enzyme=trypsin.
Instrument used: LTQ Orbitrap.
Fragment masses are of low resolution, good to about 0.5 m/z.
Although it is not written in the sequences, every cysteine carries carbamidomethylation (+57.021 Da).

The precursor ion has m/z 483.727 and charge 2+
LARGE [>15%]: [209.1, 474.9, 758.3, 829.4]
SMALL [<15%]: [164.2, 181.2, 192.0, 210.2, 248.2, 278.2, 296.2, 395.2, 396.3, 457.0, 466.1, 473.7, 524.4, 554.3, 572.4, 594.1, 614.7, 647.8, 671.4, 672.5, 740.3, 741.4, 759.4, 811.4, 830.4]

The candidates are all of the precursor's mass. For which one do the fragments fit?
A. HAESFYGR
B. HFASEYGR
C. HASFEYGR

Answer: C

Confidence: secure
Peaks accounted for:
395.2: y3
524.4: y4
671.4: y5
758.3: y6
829.4: y7
209.1: b2
296.2: b3
572.4: b5
740.3: y6-18
278.2: b3-18
181.2: a2
474.9: p-18^2
396.3: y3 M+1
672.5: y5 M+1
759.4: y6 M+1
830.4: y7 M+1